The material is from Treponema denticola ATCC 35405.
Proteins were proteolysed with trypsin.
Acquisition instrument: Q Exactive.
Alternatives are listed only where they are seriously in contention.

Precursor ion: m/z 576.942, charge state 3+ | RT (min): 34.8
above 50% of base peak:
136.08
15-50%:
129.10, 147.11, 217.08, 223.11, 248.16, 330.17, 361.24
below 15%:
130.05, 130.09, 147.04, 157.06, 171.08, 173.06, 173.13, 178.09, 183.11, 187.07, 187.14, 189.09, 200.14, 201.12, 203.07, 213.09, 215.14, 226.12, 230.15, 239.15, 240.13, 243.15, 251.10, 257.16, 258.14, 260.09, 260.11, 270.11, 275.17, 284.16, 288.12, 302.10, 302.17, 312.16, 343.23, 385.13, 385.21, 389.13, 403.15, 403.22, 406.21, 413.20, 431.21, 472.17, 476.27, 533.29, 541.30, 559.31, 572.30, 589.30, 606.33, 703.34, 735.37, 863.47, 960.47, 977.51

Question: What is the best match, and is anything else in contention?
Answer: YSDGETVNKESLMQK (99%)

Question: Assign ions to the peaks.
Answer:
* 129.10 = y1-H2O
* 130.09 = y1-NH3
* 136.08 = imm. Y
* 147.11 = y1
* 223.11 = a2
* 251.10 = b2
* 257.16 = y2-H2O
* 258.14 = y2-NH3
* 260.09 = int SDG
* 270.11 = int GET-H2O
* 275.17 = y2
* 288.12 = int GET
* 302.10 = int DGE
* 312.16 = int ETV-H2O
* 330.17 = int ETV
* 389.13 = int SDGE
* 403.15 = int DGET
* 406.21 = y3
* 606.33 = y5
* 735.37 = y6
* 977.51 = y8

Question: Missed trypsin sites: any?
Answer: Missed after K9; count 1.

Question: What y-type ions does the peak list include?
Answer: y1, y2, y3, y5, y6 and y8.